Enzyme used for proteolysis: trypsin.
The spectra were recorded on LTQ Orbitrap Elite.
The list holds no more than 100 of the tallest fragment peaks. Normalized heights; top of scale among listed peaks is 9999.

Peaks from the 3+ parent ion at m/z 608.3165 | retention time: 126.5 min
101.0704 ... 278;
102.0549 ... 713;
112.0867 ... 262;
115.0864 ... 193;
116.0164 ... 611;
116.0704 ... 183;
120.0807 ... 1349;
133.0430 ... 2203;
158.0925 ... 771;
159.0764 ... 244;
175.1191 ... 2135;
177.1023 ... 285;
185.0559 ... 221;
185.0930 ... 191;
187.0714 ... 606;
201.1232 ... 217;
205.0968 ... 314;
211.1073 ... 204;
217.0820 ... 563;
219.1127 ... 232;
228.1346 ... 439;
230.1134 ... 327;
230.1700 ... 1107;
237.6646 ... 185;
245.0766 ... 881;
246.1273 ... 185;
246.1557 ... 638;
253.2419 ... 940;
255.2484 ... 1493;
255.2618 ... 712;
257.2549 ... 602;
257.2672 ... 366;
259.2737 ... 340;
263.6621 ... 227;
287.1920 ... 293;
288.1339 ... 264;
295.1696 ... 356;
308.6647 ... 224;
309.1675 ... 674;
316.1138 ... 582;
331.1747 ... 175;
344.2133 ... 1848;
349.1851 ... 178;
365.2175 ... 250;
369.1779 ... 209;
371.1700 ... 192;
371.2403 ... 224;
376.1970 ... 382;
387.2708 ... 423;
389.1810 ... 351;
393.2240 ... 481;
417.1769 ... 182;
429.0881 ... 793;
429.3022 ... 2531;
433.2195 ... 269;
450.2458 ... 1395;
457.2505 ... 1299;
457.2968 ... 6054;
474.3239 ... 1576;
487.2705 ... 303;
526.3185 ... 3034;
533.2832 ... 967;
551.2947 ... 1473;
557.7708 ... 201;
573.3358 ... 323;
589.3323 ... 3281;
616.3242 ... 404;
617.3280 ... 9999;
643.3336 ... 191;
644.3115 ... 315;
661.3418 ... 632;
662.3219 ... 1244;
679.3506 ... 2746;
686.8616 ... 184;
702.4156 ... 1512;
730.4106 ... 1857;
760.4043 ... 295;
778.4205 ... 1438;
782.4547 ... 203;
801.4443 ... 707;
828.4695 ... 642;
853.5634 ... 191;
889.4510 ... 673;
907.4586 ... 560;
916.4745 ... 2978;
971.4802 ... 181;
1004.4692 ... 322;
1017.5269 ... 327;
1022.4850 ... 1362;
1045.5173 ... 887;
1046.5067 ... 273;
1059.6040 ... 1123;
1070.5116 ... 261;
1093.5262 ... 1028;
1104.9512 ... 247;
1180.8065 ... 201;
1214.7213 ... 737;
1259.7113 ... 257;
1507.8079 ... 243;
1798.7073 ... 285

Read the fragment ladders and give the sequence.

With m/z 608.3165 and charge 3+, the precursor has a neutral mass of 1821.928 Da.

Reading the y ions from the C-terminus, with water plus a proton (19.018) as the start:
y1 175.1191: +156.1013 = R
y2 246.1557: +71.0366 = A
y3 393.2240: +147.0683 = F
y4 450.2458: +57.0218 = G
y5 551.2947: +101.0489 = T
y6 679.3506: +128.0559 = Q
y7 778.4205: +99.0699 = V
y8 907.4586: +129.0381 = E
y9 1022.4850: +115.0264 = D
y10 1093.5262: +71.0412 = A
The whole peptide (MH+) lies 729.41 above the last y ion, matching a stretch that the mass alone does not identify

b-ion ladder, read starting at the N-terminus, from a single proton (1.007):
b1 287.1920: +286.1847 = G with the terminal +229.16
b2 344.2133: +57.0213 = G
b3 457.2968: +113.0835 = L/I
b4 617.3280: +160.0312 = C(+57.02)
b5 730.4106: +113.0826 = L/I
b6 801.4443: +71.0337 = A
b7 916.4745: +115.0302 = D
b8 1045.5173: +129.0428 = E

The peptide in the match is [+229.1629]-GGLC[+57.0215]IADEVQTGFAR, at 1821.925 Da by calculation. Caveat: nothing in these steps tells L from I.

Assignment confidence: firm
Assignments: Q immonium = 101.0704, E immonium = 102.0549, R-NH3 immonium = 112.0867, F immonium = 120.0807, C(cam) immonium = 133.0430, y(1)-NH3 = 158.0925, internal TG = 159.0764, y(1) = 175.1191, internal GF-CO = 177.1023, internal AD = 187.0714, internal GF = 205.0968, internal DE-CO = 217.0820, internal FA = 219.1127, internal VQ = 228.1346, internal QT = 230.1134, whole tag = 230.1700, internal DE = 245.0766, y(2) = 246.1557, b(1) = 287.1920, internal ADE = 316.1138, y(6)-H2O²⁺ = 331.1747, b(2) = 344.2133, y(3)-NH3 = 376.1970, y(3) = 393.2240, a(3) = 429.3022, y(4)-NH3 = 433.2195, y(4) = 450.2458, b(3) = 457.2968, y(5)-H2O = 533.2832, y(5) = 551.2947, a(4) = 589.3323, b(4) = 617.3280, y(6)-H2O = 661.3418, y(6)-NH3 = 662.3219, y(6) = 679.3506, a(5) = 702.4156, b(5) = 730.4106, y(7)-H2O = 760.4043, y(7) = 778.4205, b(6) = 801.4443, y(8)-H2O = 889.4510, y(8) = 907.4586, b(7) = 916.4745, y(9)-H2O = 1004.4692, a(8) = 1017.5269, y(9) = 1022.4850, b(8) = 1045.5173, y(10) = 1093.5262